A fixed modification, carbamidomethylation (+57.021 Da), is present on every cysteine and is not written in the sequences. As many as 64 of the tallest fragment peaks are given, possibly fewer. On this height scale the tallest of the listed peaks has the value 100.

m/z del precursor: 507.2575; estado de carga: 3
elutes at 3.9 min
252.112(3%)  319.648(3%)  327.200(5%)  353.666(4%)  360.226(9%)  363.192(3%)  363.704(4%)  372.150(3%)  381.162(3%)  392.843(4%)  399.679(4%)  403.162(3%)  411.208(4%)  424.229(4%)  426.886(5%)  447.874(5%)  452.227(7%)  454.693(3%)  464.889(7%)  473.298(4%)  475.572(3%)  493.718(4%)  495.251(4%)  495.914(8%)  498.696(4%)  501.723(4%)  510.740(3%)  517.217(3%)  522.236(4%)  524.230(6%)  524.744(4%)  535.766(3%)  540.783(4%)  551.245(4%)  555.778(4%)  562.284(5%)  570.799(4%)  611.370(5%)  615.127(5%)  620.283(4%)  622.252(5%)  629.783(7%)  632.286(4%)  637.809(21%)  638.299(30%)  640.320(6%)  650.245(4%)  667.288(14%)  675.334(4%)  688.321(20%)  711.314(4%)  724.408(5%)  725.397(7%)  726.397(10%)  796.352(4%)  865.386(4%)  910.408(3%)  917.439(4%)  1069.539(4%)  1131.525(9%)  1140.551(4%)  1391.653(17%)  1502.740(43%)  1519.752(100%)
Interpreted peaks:
m/z 360.226: y3
m/z 724.408: y6
m/z 1391.653: y12
m/z 452.227: b4
m/z 796.352: b7
m/z 910.408: b8
m/z 524.230: b9++
m/z 637.809: b11++
m/z 522.236: b5-NH3
m/z 424.229: a4
m/z 1519.752: parent
Likeliest peptide: KDHASEQNHINVK (0.98)
Modified residues: none
Elemental formula: C63H102N22O22
Monoisotopic mass: 1518.7539 Da
Precursor mass error: -2.1 ppm
Matched intensity: 36%
Cleavages seen: 7 of 12
Observed mass: 1518.751 Da
Residues the ladder does not order: D2-A4, S5-Q7, V12-K13

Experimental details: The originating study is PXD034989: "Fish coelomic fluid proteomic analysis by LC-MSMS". Recorded for this sample: organism: Oncorhynchus mykiss. The protein sample was treated with trypsin for digestion. Source instrument: timsTOF Pro.